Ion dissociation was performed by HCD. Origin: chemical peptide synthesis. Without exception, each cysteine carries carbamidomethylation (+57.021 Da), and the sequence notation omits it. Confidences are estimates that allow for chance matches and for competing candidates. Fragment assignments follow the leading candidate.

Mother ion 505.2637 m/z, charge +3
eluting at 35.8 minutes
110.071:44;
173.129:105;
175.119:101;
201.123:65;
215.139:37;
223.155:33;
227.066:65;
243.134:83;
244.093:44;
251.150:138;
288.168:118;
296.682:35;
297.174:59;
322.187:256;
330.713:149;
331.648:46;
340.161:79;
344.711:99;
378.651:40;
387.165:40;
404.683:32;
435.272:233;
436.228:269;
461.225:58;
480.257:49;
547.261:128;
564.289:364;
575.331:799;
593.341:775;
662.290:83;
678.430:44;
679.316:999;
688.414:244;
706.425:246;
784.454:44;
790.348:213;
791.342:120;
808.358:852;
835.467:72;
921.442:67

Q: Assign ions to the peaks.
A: {"immonium H": 110.071, "int SL-CO": 173.129, "y1": 175.119, "int SL": 201.123, "int LE-CO": 215.139, "a2": 223.155, "int LE": 243.134, "int DQ": 244.093, "b2": 251.150, "b6-H2O++": 288.168, "b6++": 297.174, "b3": 322.187, "y5-NH3++": 331.648, "y5++": 340.161, "b7-H2O++": 344.711, "y6++": 404.683, "b4": 435.272, "y3": 436.228, "y7++": 461.225, "y4-NH3": 547.261, "y4": 564.289, "b6-H2O": 575.331, "b6": 593.341, "y5-NH3": 662.290, "a7": 678.430, "y5": 679.316, "b7-H2O": 688.414, "b7": 706.425, "y6-H2O": 790.348, "y6": 808.358, "b8": 835.467, "y7": 921.442}

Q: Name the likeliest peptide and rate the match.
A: {"HLAIASLEDQNFR": "confident"}